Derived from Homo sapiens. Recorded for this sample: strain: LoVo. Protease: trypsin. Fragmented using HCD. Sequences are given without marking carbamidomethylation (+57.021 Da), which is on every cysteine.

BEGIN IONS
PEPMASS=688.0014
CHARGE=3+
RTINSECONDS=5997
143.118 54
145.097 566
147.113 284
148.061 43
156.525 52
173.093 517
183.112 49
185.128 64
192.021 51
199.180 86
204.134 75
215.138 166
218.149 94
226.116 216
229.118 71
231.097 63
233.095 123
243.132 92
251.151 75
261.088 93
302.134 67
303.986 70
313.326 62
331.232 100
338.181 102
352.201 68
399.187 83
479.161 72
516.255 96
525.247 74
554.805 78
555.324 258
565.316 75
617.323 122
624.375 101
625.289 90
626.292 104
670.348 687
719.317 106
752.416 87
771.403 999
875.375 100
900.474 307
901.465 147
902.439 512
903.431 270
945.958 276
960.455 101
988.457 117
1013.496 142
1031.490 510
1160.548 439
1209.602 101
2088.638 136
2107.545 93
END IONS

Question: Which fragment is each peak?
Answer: 147.11 -> y1, 218.15 -> y2, 331.23 -> y3, 555.32 -> y5, 670.35 -> y6, 771.40 -> y7, 902.44 -> y8, 173.09 -> b2, 900.47 -> b8, 1031.49 -> b9, 516.26 -> b9^2+, 1160.55 -> b10, 624.38 -> b6-H2O, 1013.50 -> b9-H2O, 145.10 -> a2, 185.13 -> int AL, 215.14 -> int IE-CO, 229.12 -> int LD, 233.10 -> int MT, 243.13 -> int IE, 251.15 -> int HL, 261.09 -> int EM, 338.18 -> int SHL

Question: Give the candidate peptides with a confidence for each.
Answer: TALDKIEEMEMTN(+0.98)SHLAK (0.99)

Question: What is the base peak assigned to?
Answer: What appears at m/z 771.403 is y7, namely the last 7 residues (TNSHLAK), charge 1+.

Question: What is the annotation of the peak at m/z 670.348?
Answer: m/z 670.348, ion y6, the last 6 residues (NSHLAK), charge 1+.

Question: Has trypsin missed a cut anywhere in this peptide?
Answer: 1: after K5.